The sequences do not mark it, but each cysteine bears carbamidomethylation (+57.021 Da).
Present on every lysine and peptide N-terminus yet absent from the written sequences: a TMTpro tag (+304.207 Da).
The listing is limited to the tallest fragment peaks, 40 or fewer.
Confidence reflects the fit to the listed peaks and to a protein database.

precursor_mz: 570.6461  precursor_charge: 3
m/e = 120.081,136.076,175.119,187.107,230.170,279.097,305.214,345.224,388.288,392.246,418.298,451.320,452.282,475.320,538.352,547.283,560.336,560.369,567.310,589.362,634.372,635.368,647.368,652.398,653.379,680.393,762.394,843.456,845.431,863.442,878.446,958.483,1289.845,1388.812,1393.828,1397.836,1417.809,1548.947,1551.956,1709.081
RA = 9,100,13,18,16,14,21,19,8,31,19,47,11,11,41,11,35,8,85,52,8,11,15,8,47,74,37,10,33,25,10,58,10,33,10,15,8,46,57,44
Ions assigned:
136.076  imm. Y
567.310  b2
680.393  b3
958.483  b5
451.320  y1
653.379  y3
538.352  y2
305.214  intact tag
279.097  internal YD
452.282  b1
635.368  y3-H2O
843.456  b4
120.081  imm. F
652.398  a3
Rank 1: FDLYDVDSK
Chance of being right: 99%
Modifications: only the fixed ones
Chemical formula: C66[13C]14H122N12[15N]4O24
Calculated mass: 1708.9169 Da
Precursor error: -0.2 ppm
Explained intensity: 47%
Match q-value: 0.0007
Residues the ladder does not order: none

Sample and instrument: The sample is from Mus musculus. Experimental condition: material: chondrocytes; extract: total protein (unenriched); fraction: 04. Protein digestion was performed with trypsin. The experiment used Orbitrap Fusion Lumos as its mass spectrometer.